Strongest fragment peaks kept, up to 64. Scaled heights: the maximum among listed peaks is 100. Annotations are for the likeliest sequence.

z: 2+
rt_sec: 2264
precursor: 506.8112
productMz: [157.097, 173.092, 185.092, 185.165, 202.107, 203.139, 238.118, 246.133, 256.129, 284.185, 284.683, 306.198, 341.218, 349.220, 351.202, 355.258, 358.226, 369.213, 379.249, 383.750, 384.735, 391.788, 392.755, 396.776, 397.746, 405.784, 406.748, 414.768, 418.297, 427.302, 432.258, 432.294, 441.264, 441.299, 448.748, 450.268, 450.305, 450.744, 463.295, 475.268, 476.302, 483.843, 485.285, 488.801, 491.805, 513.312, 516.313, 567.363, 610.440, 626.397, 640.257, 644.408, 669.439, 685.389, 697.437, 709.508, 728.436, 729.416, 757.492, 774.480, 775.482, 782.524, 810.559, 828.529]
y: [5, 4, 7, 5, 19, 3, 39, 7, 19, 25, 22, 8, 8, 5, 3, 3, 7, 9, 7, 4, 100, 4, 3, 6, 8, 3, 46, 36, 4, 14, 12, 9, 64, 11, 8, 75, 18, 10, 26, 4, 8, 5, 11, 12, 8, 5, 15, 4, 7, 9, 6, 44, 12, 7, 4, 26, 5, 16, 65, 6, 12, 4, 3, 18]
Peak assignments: 157.097: a2, 185.092: b2, 238.118: b3-18, 256.129: b3, 341.218: a4, 351.202: b4-18, 369.213: b4, 379.249: y6(2+), 383.750: b7(2+), 414.768: y7(2+), 432.258: b8-18(2+), 441.264: b8(2+), 463.295: y8(2+), 513.312: int KRLD, 516.313: y4, 626.397: y5-18, 644.408: y5, 757.492: y6, 828.529: y7
Best candidate: SPALKRLDL, firm
Modified residues: none; Monoisotopic mass: 1011.6077 Da; Error: +0.2 ppm; Matched intensity: 40%; Cleavages seen: 7 of 8; From protein: Conserved oligomeric Golgi complex subunit 1 (COG1, Q8WTW3); Precursor neutral mass: 1011.608 Da; Order not shown by the fragments: R6-L7

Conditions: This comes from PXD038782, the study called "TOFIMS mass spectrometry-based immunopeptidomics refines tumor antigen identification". The sample material stems from Homo sapiens. HLA class I and II immunoaffinity purification (W6/32, Tü39, L243); peptides analysed in technical replicates on nanoElute-timsTOF Pro in PASEF mode with CID, or on Ultimate 3000-Orbitrap Fusion Lumos with CID/HCD, 90 min gradient. Sample details: extract: HLA ligand immunoaffinity purification; method: Orbitrap Fusion Lumos DDA. Protease digestion: not performed. Acquired with CID fragmentation.